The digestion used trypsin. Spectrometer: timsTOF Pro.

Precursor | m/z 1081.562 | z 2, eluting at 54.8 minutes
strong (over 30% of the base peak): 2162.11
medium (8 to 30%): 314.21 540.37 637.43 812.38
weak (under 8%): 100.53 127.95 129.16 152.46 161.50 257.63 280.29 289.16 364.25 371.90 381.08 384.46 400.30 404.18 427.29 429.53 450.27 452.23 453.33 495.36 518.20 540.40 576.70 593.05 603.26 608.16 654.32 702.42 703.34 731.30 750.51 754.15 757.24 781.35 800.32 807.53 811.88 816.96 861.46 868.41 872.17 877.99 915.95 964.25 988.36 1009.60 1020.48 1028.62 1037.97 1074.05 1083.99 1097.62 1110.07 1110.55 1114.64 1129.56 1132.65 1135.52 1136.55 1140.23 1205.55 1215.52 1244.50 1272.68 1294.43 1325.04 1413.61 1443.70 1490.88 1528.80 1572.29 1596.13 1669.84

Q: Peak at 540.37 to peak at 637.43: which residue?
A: The interval measures 97.06 and matches proline (P), residue mass 97.05.

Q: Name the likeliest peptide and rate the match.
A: LLSLLPLGGYDPAAEAEYNR (prob. 99%)

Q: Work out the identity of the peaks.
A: 289.16 = y2, 427.29 = b4, 452.23 = y3, 540.37 = b5, 637.43 = b6, 750.51 = b7, 781.35 = y6, 807.53 = b8, 811.88 = y15^2, 868.41 = y16^2, 915.95 = y17-H2O^2, 1009.60 = b10-H2O, 1020.48 = y9, 1135.52 = y10, 2162.11 = p

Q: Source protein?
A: Tryptophan halogenase (CCNA_00828, A0A0H3C4P5), residues 358 to 377.

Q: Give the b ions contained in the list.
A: b4, b5, b6, b7 and b8.

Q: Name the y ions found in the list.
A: y2, y3, y6, y9, y10, y15 and y16.